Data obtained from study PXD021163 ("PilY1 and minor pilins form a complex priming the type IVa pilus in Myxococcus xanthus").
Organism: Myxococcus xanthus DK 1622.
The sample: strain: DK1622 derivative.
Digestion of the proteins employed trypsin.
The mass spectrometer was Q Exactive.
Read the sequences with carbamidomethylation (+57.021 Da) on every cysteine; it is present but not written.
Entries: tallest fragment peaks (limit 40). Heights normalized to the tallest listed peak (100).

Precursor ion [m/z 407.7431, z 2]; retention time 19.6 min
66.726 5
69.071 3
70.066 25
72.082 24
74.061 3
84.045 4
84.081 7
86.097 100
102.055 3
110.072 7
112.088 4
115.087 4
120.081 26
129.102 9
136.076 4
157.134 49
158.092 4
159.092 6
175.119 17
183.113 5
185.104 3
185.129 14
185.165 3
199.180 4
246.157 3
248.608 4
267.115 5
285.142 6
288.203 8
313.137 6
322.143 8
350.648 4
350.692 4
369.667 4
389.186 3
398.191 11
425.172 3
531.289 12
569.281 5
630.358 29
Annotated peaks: 72.082: imm(V); 84.045: imm(E-H2O); 86.097: imm(L/I); 102.055: imm(E); 112.088: imm(R-NH3); 157.134: a2; 158.092: y1-NH3; 175.119: y1; 185.129: b2; 288.203: y2; 531.289: y4; 630.358: y5
Sequence: AIVNELR, probability 80% / ALVNELR, probability 5% / another sequence or form, probability 15%
I/L variants: identical fragment masses.
Measured neutral mass: 813.472 Da